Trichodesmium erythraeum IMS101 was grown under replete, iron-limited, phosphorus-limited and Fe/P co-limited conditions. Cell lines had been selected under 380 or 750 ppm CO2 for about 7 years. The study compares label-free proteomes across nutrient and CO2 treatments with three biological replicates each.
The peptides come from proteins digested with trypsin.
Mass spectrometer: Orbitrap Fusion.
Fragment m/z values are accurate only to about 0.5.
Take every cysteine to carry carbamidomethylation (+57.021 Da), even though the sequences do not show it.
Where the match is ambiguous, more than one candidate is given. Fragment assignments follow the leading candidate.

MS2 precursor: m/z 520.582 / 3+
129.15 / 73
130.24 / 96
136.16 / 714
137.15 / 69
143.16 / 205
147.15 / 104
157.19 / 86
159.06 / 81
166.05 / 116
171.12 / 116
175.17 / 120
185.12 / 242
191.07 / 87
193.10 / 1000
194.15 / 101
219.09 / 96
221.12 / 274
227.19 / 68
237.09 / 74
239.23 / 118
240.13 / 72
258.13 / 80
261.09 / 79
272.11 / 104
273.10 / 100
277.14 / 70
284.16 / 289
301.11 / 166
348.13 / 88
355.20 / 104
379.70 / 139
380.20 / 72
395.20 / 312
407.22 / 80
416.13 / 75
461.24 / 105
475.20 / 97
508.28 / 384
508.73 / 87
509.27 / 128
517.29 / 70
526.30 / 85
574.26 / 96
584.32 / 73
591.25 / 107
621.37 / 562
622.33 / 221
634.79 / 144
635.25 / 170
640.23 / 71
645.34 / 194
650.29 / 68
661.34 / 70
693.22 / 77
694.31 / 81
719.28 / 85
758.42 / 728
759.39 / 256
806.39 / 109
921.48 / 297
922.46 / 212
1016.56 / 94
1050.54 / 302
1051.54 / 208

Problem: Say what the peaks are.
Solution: 175.17 y1 +R | 395.20 y3 +GY | 508.28 y4 +I | 621.37 y5 +L | 758.42 y6 +H | 379.70 y6²⁺ | 921.48 y7 +Y | 1050.54 y8 +E | 591.25 y9²⁺ +M | 634.79 y10²⁺ +S | 221.12 b2 +GY | 693.22 b12²⁺ | 157.19 y1-H2O | 661.34 y11-H2O²⁺ | 574.26 b10-H2O²⁺ | 193.10 a2 | 461.24 y7²⁺ or b8-H2O²⁺ | 136.16 Y immonium | 622.33 y5 isotope | 759.39 y6 isotope | 922.46 y7 isotope | 1051.54 y8 isotope

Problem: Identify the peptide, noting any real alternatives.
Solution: {"GYASMEYHLIGYR": "99%"}

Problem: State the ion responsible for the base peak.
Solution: The peak at m/z 193.10 is assigned to a2, which represents the first 2 residues (GY), charge 1+, minus CO.